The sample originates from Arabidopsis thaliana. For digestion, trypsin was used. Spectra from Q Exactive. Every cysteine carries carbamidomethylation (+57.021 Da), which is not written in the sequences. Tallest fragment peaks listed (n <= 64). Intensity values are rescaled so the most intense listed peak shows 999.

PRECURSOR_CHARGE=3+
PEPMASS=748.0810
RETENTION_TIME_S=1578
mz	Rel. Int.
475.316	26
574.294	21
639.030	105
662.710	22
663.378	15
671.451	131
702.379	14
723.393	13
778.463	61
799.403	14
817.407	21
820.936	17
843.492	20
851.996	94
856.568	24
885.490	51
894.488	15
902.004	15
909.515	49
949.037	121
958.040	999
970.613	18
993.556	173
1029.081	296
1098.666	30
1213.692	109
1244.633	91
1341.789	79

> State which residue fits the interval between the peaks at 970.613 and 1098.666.
The residue mass of glutamine (Q) is 128.059, which matches the gap of 128.053.

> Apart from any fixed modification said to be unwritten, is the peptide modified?
Nope.

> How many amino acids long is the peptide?
Residues: 21.

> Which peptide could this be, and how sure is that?
GQAAPDFTLKDQNGKPVSLKK
Conf.: 99%

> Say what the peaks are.
- 475.316: y4
- 671.451: y6
- 856.568: y8
- 970.613: y9
- 1098.666: y10
- 1213.692: y11
- 1341.789: y12
- 778.463: y14^2
- 851.996: y15^2
- 909.515: y16^2
- 958.040: y17^2
- 993.556: y18^2
- 662.710: y18^3
- 1029.081: y19^2
- 843.492: y15-NH3^2
- 949.037: y17-H2O^2
- 702.379: internal PDFTLK